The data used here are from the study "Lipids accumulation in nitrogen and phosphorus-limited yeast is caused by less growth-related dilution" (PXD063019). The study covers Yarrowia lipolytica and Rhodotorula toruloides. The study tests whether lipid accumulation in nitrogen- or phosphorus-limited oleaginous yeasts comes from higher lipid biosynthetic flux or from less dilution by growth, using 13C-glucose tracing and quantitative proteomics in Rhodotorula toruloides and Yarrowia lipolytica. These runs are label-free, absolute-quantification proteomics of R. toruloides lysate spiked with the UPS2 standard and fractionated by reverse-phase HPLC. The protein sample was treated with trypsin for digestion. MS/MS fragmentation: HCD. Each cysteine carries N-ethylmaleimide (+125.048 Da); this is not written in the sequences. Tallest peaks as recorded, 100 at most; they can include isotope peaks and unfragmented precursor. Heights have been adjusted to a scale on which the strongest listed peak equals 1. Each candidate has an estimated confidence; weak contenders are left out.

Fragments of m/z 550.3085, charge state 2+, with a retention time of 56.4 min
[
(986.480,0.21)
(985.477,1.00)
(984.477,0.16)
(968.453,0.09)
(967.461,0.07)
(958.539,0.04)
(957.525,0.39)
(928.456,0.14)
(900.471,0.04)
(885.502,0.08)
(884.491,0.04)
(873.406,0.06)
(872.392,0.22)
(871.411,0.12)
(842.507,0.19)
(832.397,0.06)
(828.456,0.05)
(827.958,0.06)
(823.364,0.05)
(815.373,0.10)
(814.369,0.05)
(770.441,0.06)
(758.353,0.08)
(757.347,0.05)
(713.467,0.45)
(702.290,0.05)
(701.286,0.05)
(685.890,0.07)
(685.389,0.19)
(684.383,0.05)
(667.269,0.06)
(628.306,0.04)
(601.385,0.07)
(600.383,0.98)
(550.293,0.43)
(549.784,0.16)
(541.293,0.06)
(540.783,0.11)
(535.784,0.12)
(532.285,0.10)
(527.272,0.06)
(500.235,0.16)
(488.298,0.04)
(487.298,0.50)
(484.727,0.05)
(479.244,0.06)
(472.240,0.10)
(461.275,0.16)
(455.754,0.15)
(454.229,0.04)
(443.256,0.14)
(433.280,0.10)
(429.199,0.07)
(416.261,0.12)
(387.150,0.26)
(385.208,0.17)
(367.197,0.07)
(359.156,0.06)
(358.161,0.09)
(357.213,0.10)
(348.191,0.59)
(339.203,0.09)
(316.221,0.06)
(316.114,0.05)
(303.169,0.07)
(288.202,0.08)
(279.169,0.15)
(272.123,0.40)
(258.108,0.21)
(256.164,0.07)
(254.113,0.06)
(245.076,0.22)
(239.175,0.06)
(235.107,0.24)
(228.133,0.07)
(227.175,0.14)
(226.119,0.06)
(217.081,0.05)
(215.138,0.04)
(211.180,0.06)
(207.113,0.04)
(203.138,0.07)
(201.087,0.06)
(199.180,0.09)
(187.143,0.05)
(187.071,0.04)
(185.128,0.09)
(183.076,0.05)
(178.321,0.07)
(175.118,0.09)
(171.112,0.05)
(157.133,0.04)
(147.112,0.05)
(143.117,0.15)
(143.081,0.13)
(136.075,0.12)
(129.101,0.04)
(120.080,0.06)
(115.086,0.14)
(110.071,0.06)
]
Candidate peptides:
- AADEIIAQLR: near certain
Modified residues: none
Elemental formula: C47H82N14O16
Monoisotopic mass: 1098.6033 Da
Precursor error: -0.8 ppm
Matched intensity: 29%
Bonds covered: 8 of 9
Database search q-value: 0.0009
Precursor neutral mass: 1098.602 Da
Termini: one end was not made by the enzyme
Order not fixed by the main ion series: none
Assigned peaks: a(2) (115.086); b(2) (143.081); y(1) (175.118); b(3) (258.108); y(2) (288.202); int(ADE) (316.114); int(DEI) (358.161); a(4) (359.156); b(4) (387.150); y(3) (416.261); int(ADEI) (429.199); a(5) (472.240); y(4) (487.298); y(4) isotope (488.298); b(5) (500.235); y(5) (600.383); y(5) isotope (601.385); y(6) (713.467); y(7) (842.507)